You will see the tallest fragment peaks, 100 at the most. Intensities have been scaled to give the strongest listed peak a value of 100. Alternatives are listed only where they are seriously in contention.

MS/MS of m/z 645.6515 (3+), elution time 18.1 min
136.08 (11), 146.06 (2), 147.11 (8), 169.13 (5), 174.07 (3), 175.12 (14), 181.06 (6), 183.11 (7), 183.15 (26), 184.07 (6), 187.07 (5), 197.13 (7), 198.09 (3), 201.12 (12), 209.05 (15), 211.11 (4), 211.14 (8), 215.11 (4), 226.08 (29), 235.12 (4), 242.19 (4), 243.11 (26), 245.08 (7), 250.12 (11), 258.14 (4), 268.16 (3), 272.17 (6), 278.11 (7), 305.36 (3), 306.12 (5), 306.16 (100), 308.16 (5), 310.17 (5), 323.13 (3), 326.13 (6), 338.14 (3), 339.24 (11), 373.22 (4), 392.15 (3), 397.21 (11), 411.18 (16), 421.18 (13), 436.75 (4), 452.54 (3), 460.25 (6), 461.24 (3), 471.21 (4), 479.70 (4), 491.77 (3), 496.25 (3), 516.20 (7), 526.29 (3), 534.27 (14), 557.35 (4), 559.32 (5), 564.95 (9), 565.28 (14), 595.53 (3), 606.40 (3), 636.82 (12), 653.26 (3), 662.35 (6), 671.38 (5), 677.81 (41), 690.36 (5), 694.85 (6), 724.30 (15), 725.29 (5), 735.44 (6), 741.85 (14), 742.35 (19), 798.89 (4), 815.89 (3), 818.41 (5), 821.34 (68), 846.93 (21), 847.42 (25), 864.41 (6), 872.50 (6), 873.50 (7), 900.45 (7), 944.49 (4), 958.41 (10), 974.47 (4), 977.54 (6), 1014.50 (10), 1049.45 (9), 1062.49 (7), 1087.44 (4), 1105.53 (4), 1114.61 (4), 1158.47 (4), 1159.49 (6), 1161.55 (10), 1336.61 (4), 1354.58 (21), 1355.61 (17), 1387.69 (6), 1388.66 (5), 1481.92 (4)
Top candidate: NQPIKPVAEHPSTDDMR
Conf.: high
PTMs: none; Molecular formula: C81H131N25O28S; Monoisotopic mass: 1933.9316 Da; Error: +0.5 ppm; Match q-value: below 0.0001; From protein: Uncharacterized protein LOC103524647 isoform X1 (LOC103524647, A0A1S3DUM4); Species: Diaphorina citri; Precursor neutral mass: 1933.933 Da; Order taken from the database: N1-Q2, P3-I4, P6-V7, S12-D14
Ions assigned:
PV-CO internal	169.13
y1	175.12
PI-CO internal	183.15
PV internal	197.13
PI internal	211.14
a2	215.11
b2-NH3	226.08
HP internal	235.12
IK internal	242.19
b2	243.11
PVA internal	268.16
y2	306.16
b3-NH3	323.13
AEH internal	338.14
PIK internal	339.24
PVAE internal	397.21
y7++	411.18
y3	421.18
y8++	479.70
PVAEH internal	534.27
y15+++	564.95
y15+++ isotope	565.28
y12++	677.81
y6	724.30
y13++	741.85
y13++ isotope	742.35
y7	821.34
y15++	846.93
y15++ isotope	847.42
y8	958.41
b9	977.54
y9	1087.44
b10	1114.61
y10	1158.47
y12-H2O	1336.61

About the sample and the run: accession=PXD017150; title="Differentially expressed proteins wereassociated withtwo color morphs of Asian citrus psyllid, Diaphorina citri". Taxon: Diaphorina citri. The proteins were cleaved with trypsin. Acquisition instrument: Q Exactive.